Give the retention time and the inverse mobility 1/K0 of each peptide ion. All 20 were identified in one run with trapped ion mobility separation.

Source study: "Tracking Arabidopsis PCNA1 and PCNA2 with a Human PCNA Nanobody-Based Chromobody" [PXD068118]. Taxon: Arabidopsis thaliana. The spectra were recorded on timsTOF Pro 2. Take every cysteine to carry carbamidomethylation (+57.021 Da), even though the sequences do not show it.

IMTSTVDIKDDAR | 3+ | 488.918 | 22.8 min | 0.809
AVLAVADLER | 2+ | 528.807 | 44.0 min | 0.864
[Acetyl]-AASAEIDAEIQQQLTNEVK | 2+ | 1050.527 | 70.6 min | 1.231
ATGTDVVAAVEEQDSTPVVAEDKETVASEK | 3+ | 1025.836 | 45.5 min | 1.020
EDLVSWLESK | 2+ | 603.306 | 67.9 min | 0.916
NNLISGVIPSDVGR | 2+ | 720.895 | 53.9 min | 0.983
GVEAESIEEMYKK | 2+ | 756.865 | 30.5 min | 1.058
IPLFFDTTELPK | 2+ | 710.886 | 71.9 min | 1.016
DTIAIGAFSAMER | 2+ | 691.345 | 59.2 min | 0.961
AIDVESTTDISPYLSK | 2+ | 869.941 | 50.2 min | 1.094
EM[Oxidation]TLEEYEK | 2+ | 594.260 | 17.9 min | 0.903
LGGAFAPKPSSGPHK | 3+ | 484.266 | 14.9 min | 0.821
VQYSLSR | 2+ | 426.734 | 16.9 min | 0.783
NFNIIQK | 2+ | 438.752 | 29.7 min | 0.782
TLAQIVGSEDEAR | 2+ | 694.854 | 33.2 min | 0.974
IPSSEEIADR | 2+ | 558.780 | 17.1 min | 0.863
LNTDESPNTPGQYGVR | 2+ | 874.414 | 20.3 min | 1.056
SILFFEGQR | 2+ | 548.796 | 55.8 min | 0.871
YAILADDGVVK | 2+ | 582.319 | 40.0 min | 0.888
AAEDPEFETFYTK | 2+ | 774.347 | 42.7 min | 1.003